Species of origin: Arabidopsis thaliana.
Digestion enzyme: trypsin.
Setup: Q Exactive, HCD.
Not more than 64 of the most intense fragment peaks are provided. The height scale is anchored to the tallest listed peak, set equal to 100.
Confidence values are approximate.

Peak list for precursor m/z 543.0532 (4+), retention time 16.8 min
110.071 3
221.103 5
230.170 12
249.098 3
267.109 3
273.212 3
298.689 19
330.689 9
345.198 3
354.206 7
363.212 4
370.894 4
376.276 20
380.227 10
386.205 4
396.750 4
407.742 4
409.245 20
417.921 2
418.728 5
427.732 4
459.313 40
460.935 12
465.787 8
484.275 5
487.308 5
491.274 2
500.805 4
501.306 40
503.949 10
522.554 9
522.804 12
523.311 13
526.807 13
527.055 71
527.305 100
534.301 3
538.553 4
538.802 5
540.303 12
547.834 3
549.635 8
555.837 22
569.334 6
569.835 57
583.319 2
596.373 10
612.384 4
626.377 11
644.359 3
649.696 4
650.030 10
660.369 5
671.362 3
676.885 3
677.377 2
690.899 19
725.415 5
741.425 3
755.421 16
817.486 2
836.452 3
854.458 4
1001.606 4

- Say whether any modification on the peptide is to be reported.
  Yes, the peptide carries a TMT 6/10/11-plex tag on the N-terminus, a TMT 6/10/11-plex tag on K2, oxidation on M11 and a TMT 6/10/11-plex tag on K12.

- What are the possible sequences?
  1) (+229.16)-DK(+229.16)DLAHIEEHM(+15.99)K(+229.16) | firm, 99%

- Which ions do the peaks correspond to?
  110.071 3 immonium H
221.103 5 unknown
230.170 12 whole tag
249.098 3 unknown
267.109 3 unknown
273.212 3 unknown
298.689 19 y3-CH4SO++
330.689 9 y3++
345.198 3 b1+
354.206 7 unknown
363.212 4 unknown
370.894 4 unknown
376.276 20 y1+
380.227 10 b6+++
386.205 4 y4-H2O++
396.750 4 unknown
407.742 4 unknown
409.245 20 b3++
417.921 2 b7+++
418.728 5 unknown
427.732 4 unknown
459.313 40 y2-CH4SO+
460.935 12 b8+++
465.787 8 b4++
484.275 5 unknown
487.308 5 unknown
491.274 2 unknown
500.805 4 unknown
501.306 40 b5++
503.949 10 b9+++
522.554 9 unknown
522.804 12 unknown
523.311 13 y2+
526.807 13 unknown
527.055 71 prec-CH4SO++++
527.305 100 prec-CH4SO++++ M+1
534.301 3 unknown
538.553 4 prec-H2O++++
538.802 5 prec-NH3++++
540.303 12 unknown
547.834 3 unknown
549.635 8 b10+++
555.837 22 unknown
569.334 6 unknown
569.835 57 b6++
583.319 2 unknown
596.373 10 y3-CH4SO+
612.384 4 unknown
626.377 11 b7++
644.359 3 unknown
649.696 4 unknown
650.030 10 unknown
660.369 5 y3+
671.362 3 unknown
676.885 3 unknown
677.377 2 unknown
690.899 19 b8++
725.415 5 y4-CH4SO+
741.425 3 unknown
755.421 16 b9++
817.486 2 b3+
836.452 3 unknown
854.458 4 y5-CH4SO+
1001.606 4 b5+

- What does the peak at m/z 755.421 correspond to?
  The signal at m/z 755.421 is annotated b9++: the first 9 residues (DKDLAHIEE), charge 2+.

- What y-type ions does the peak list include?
  y1, y2 and y3.